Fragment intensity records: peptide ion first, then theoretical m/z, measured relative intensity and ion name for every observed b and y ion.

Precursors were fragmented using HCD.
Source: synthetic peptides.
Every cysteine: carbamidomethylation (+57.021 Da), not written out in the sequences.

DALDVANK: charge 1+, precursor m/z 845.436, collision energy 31
187.071 24 b2
261.156 42 y2
300.155 33 b3
332.193 50 y3
415.182 100 b4
431.261 33 y4
514.251 28 b5
546.288 25 y5
585.288 15 b6

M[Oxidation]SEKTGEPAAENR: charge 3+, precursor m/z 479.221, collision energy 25
175.119 2 y1
235.075 4 b2
245.124 1 y4(2+)
289.162 6 y2
329.169 100 y6(2+)
364.117 3 b3
390.166 13 b7(2+)
418.204 12 y3
438.692 13 b8(2+)
474.211 10 b9(2+)
489.242 42 y4
536.773 1 y10(2+)
560.279 22 y5
593.260 2 b5
601.294 7 y11(2+)
644.810 10 y12(2+)
657.331 35 y6
779.324 32 b7
944.443 1 y9
947.414 1 b9
1018.451 1 b10

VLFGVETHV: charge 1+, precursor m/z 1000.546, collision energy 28
213.160 10 b2
255.145 100 y2
356.193 87 y3
360.228 6 b3
417.250 30 b4
485.235 67 y4
516.318 20 b5
584.304 16 y5
641.325 49 y6
645.361 24 b6
746.408 29 b7
788.394 72 y7
883.467 84 b8
901.478 50 y8

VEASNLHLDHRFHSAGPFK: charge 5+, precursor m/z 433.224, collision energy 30
147.113 43 y1
196.121 5 y3(2+)
229.118 35 b2
294.181 9 y2
391.234 15 y3
395.209 69 y10(3+)
445.730 11 y8(2+)
448.255 35 y4
471.246 9 y12(3+)
516.932 33 y13(3+)
519.293 18 y5
523.780 8 y9(2+)
554.627 14 y14(3+)
592.310 100 y10(2+)
592.641 15 y15(3+)
606.325 25 y6
621.652 32 y16(3+)
645.331 7 y17(3+)
649.823 16 y11(2+)
688.345 6 y18(3+)
706.365 37 y12(2+)
751.373 36 b7
774.895 27 y13(2+)
831.437 6 y14(2+)
890.452 6 y8

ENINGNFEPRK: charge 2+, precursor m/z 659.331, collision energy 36
147.113 10 y1
244.093 97 b2
400.267 81 y3
529.309 7 y4
676.378 23 y5
790.421 13 y6
847.442 62 y7
961.485 100 y8
1074.569 26 y9

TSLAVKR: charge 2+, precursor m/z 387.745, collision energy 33
175.119 43 y1
189.087 20 b2
237.163 8 y4(2+)
293.705 15 y5(2+)
302.171 3 b3
303.214 11 y2
337.221 13 y6(2+)
373.208 1 b4
402.282 29 y3
473.319 100 y4
586.404 58 y5
673.436 25 y6

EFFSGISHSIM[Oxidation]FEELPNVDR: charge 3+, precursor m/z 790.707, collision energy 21
175.119 3 y1
277.118 20 b2
290.146 3 y2
300.659 17 y5(2+)
357.201 6 y6(2+)
389.214 1 y3
424.187 3 b3
503.257 2 y4
511.219 2 b4
559.777 2 y9(2+)
600.310 100 y5
626.787 13 b11(2+)
633.295 7 y10(2+)
681.324 2 b6
700.321 4 b12(2+)
713.394 20 y6
764.842 27 b13(2+)
801.883 2 y13(2+)
829.364 40 b14(2+)
842.437 28 y7
845.399 11 y14(2+)
885.906 19 b15(2+)
901.941 3 y15(2+)
930.451 16 y16(2+)
971.479 7 y8
973.967 27 y17(2+)
992.447 2 b9
1040.988 2 b18(2+)
1047.502 33 y18(2+)
1098.501 1 b19(2+)
1105.531 5 b10
1118.548 9 y9
1252.567 5 b11
1265.583 2 y10
1657.720 3 b14
1770.804 1 b15